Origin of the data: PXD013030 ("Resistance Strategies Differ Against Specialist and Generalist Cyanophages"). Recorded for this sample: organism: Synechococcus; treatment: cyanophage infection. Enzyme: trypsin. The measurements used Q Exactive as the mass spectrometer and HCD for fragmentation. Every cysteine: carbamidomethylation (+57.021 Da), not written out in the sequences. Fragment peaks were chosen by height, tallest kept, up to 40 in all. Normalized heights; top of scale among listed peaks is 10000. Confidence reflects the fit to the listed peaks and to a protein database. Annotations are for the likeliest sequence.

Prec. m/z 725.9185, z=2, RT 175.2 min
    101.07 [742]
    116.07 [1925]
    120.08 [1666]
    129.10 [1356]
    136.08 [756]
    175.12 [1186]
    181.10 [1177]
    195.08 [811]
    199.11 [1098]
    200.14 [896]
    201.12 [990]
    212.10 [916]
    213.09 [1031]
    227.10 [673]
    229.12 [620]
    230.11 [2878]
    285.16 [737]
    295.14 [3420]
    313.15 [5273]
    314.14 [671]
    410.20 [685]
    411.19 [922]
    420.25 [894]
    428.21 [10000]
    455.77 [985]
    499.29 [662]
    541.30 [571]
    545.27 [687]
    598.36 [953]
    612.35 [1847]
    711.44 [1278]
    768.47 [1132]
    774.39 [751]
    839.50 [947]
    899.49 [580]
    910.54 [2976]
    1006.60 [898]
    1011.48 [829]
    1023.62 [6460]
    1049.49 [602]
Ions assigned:
| m/z | ion |
|---|---|
| 101.07 | imm(Q) |
| 116.07 | y1 |
| 181.10 | int. PT-H2O |
| 199.11 | int. PT |
| 212.10 | y2-H2O |
| 213.09 | y2-NH3 |
| 230.11 | y2 |
| 313.15 | y3-H2O |
| 314.14 | y3-NH3 |
| 410.20 | y4-H2O |
| 411.19 | y4-NH3 |
| 420.25 | b8²⁺ |
| 428.21 | y4 |
| 455.77 | b9²⁺ |
| 499.29 | b5 |
| 541.30 | y5 |
| 598.36 | b6 |
| 711.44 | b7 |
| 839.50 | b8 |
| 910.54 | b9 |
| 1006.60 | b10-NH3 |
| 1023.62 | b10 |
Matches:
1. AALKDVLQAIPTNP (0.99)
Mods: none
Monoisotopic mass: 1449.8191 Da
Share of listed intensity explained: 69%
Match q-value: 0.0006
Measured neutral mass: 1449.822 Da
Residues the ladder does not order: A1-D5, P11-T12